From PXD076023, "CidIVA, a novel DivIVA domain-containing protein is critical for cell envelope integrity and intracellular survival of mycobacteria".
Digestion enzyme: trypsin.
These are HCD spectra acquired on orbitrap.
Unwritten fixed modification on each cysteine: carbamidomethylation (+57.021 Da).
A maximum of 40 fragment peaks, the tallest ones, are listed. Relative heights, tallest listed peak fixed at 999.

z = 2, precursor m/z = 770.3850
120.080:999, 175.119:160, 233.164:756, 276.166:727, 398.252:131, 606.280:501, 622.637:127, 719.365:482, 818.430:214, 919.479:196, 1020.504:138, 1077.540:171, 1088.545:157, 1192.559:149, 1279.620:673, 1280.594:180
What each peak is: y1 175.119 | y2 276.166 | y6 606.280 | y7 719.365 | y8 818.430 | y9 919.479 | y11 1077.540 | y12 1192.559 | y13 1279.620 | a2 233.164 | imm F 120.080
Putative peptide: LFSDGTTVLSAGDTR (prob. 99%)
Monoisotopic mass: 1538.7577 Da
Precursor mass error: -1.4 ppm
Backbone bonds with an ion: 9 of 14
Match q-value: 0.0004